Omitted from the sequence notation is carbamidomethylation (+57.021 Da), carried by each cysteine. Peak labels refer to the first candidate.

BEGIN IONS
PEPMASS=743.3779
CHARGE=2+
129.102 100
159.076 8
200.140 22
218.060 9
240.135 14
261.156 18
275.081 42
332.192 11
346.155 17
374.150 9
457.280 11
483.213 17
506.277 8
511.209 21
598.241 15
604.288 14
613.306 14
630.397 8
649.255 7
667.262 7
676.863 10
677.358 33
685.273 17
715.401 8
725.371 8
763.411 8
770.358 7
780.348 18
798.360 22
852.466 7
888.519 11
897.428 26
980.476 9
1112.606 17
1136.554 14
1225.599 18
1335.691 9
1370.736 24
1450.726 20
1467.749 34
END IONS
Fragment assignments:
AK internal	200.140
b_2	218.060
y_2	261.156
b_3	275.081
y_3	332.192
a_4	346.155
b_4	374.150
KEAK internal	457.280
a_5	483.213
b_5	511.209
b_6	598.241
b_12 2+	613.306
b_7-H2O	667.262
b_13 2+	677.358
b_7	685.273
a_8	770.358
b_8-H2O	780.348
b_8	798.360
y_8	888.519
b_9	897.428
y_10	1112.606
b_11-H2O	1136.554
b_12	1225.599
b_13-H2O	1335.691
Best candidate: CGGVHSSIVKEAKN 0.99
Mods: only the fixed ones
Elemental formula: C61H104N20O21S
Share of listed intensity explained: 58%
Backbone bonds with an ion: 11 of 13
Source protein: F-ATPase gamma subunit (CELE_Y69A2AR.18, Q95XJ0)
Protein's organism: Caenorhabditis elegans
Neutral mass: 1484.741 Da
Cleavage: one end was not made by the enzyme
Residues the ladder does not order: C1-G2, K10-E11

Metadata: Taxon: Caenorhabditis elegans. Sample conditions: strain: syp-4::ha(ie29); gfp::cosa-1(meIs8); genotype: HA-tagged SYP-4, GFP-tagged COSA-1; material: meiotic nuclei from germline; time: young adult (48 hours after L1); medium: peptone-enriched nematode growth medium with E. coli OP50; treatment: bait: anti-HA antibody (SYP-4::HA); extract: anti-HA immunoprecipitation, in-gel digestion. Protein digestion was performed with chymotrypsin.